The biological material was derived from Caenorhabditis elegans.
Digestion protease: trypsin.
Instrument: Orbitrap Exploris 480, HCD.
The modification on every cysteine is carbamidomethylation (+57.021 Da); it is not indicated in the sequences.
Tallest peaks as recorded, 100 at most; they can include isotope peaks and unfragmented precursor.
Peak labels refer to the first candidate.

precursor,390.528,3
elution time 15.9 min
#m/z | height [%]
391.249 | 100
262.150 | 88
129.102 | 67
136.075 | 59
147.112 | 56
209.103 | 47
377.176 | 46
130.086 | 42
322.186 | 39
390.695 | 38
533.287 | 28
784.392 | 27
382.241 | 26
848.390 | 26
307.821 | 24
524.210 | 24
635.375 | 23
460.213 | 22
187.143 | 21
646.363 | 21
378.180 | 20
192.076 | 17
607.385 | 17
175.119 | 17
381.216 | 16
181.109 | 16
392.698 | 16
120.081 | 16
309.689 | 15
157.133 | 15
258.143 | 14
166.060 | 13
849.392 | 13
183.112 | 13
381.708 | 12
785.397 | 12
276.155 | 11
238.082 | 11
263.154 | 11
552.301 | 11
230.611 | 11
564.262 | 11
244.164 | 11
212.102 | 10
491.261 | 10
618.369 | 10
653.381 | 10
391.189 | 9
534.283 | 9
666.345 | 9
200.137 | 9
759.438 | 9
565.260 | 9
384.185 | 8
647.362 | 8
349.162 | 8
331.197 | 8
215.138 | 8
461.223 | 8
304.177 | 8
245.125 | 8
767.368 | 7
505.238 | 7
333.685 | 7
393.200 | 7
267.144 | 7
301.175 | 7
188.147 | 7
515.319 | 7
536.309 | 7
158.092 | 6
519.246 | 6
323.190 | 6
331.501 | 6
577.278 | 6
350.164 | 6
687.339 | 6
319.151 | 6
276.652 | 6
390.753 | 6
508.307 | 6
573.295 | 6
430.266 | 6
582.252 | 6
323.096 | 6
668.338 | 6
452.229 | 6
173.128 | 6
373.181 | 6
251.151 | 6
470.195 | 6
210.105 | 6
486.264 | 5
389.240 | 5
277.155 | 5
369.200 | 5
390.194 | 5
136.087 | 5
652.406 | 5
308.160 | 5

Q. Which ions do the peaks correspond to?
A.
* 175.119 = y1+ +R
* 262.150 = y2+ +S
* 377.176 = y3+ +D
* 524.210 = y4+ +M(ox)
* 319.151 = y5++ +L
* 848.390 = y7+ +PN
* 322.186 = b3+ +LAH
* 533.287 = b5+ +PN
* 267.144 = b5++
* 646.363 = b6+ +L
* 158.092 = y1-NH3+
* 245.125 = y2-NH3+
* 460.213 = y4-CH4SO+
* 573.295 = y5-CH4SO+
* 687.339 = y6-CH4SO+
* 784.392 = y7-CH4SO+
* 304.177 = b3-H2O+
* 157.133 = a2+
* 618.369 = a6+
* 349.162 = internal HPN
* 263.154 = y2+ isotope
* 323.190 = b3+ isotope
* 378.180 = y3+ isotope
* 647.362 = b6+ isotope
* 785.397 = y7-CH4SO+ isotope
* 849.392 = y7+ isotope

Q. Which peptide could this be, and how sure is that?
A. LAHPNLM(ox)DSR - 0.99

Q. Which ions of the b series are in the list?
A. b3, b5 and b6.

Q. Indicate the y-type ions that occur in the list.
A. y1, y2, y3, y4, y5 and y7.